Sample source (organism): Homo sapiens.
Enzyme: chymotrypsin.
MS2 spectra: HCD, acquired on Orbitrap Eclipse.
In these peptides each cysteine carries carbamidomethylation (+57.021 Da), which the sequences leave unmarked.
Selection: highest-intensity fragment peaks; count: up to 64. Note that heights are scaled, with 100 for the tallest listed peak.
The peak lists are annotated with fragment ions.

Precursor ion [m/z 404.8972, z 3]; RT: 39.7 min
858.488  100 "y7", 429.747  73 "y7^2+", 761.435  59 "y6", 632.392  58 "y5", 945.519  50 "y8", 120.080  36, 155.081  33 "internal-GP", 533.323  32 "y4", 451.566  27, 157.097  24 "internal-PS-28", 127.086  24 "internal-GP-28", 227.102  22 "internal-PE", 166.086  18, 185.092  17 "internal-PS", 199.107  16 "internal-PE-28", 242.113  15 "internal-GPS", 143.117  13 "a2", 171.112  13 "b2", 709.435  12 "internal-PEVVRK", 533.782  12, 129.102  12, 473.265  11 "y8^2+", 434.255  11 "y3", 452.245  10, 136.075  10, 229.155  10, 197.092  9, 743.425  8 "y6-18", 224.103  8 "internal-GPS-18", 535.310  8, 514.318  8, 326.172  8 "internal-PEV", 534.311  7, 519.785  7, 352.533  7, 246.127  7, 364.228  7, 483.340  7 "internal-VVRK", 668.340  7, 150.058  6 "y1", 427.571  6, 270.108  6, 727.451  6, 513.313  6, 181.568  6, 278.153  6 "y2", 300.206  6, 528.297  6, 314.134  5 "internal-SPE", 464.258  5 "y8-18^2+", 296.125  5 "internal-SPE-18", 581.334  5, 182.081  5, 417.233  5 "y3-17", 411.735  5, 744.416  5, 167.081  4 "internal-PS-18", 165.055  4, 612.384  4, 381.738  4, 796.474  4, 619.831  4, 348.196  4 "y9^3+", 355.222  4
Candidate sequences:
- IGPSPEVVRKM, probability 99%
Matched intensity: 70%
Backbone bonds with an ion: 9 of 10
Source protein: Pyruvate carboxylase, mitochondrial (PC, P11498)
Protein's organism: Homo sapiens
Measured neutral mass: 1211.670 Da
Peptide ends: one end was not made by the enzyme
Order not shown by the fragments: I1-G2